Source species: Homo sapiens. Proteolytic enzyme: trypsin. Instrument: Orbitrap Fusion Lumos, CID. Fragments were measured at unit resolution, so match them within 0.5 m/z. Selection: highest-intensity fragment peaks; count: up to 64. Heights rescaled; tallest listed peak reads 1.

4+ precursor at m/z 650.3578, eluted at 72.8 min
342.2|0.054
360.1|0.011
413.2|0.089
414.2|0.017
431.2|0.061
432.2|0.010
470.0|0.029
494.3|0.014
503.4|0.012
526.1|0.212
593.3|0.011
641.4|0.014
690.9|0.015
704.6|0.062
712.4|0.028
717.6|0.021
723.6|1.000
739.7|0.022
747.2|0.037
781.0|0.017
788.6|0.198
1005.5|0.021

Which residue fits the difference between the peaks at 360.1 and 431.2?
A difference of 71.1 is observed; it matches alanine (A), residue mass 71.0.

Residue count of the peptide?
The peptide has 20 residues.

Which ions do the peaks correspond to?
  704.6 y8^2
  788.6 y10^2
  526.1 y10^3
  723.6 y16^3
  747.2 y17^3
  360.1 b3
  431.2 b4
  712.4 b7
  739.7 y10-98^2
  342.2 b3-18
  413.2 b4-18
  414.2 b4-18 13C
  432.2 b4 13C

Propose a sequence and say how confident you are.
(+42.01)-SETAPLAPTIPAPAEK(+229.16)T(+79.97)PVK(+229.16)
Confidence in the match: almost certain, 99%

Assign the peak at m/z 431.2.
The peak at m/z 431.2 is the ion b4, which here means the first 4 residues (SETA), charge 1+.